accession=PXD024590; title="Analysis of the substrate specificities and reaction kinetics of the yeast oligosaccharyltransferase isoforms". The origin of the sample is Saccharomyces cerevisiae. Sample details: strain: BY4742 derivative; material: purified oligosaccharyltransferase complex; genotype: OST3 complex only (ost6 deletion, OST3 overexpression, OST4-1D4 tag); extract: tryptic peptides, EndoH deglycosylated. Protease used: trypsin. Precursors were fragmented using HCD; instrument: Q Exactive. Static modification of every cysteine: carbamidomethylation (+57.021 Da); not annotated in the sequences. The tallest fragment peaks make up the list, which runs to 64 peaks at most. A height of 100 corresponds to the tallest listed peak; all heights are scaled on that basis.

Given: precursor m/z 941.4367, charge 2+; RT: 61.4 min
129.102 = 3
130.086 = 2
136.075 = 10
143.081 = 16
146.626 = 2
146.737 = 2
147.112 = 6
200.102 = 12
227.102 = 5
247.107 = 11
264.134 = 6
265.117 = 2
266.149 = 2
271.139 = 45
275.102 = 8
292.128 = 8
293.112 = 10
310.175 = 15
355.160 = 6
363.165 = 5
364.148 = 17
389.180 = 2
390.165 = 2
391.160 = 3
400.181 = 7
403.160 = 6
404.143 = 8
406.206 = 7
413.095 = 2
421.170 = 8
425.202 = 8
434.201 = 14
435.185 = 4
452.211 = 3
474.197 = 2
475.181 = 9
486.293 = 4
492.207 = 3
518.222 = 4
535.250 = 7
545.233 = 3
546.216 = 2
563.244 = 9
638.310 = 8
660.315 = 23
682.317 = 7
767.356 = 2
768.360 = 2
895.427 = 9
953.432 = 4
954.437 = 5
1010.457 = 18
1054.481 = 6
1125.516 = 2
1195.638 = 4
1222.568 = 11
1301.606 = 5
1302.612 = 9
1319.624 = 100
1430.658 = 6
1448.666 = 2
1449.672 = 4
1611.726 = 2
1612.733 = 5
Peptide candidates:
* AAQYEPPATWENVDYK: 99%
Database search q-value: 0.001; Species: Saccharomyces cerevisiae; Termini: one end was not made by the enzyme
Explained peaks:
147.112 y_1
310.175 y_2
425.202 y_3
638.310 y_5
767.356 y_6
953.432 y_7
1054.481 y_8
1125.516 y_9
1222.568 y_10
1319.624 y_11
660.315 y_11²⁺
1448.666 y_12
1611.726 y_13
143.081 b_2
271.139 b_3
434.201 b_4
563.244 b_5
129.102 y_1-H2O
130.086 y_1-NH3
1301.606 y_11-H2O
1430.658 y_12-H2O
545.233 b_5-H2O
546.216 b_5-NH3
406.206 a_4
535.250 a_5
200.102 AQ internal
227.102 EP internal
264.134 QY-CO internal
265.117 YE-CO internal
266.149 PPA internal
275.102 YE-H2O internal
292.128 QY internal
293.112 YE internal
363.165 AQY internal
390.165 YEP internal
403.160 QYE-H2O internal
421.170 QYE internal
492.207 AQYE internal
518.222 QYEP internal
682.317 PPATWE internal
136.075 imm. Y
954.437 y_7 M+1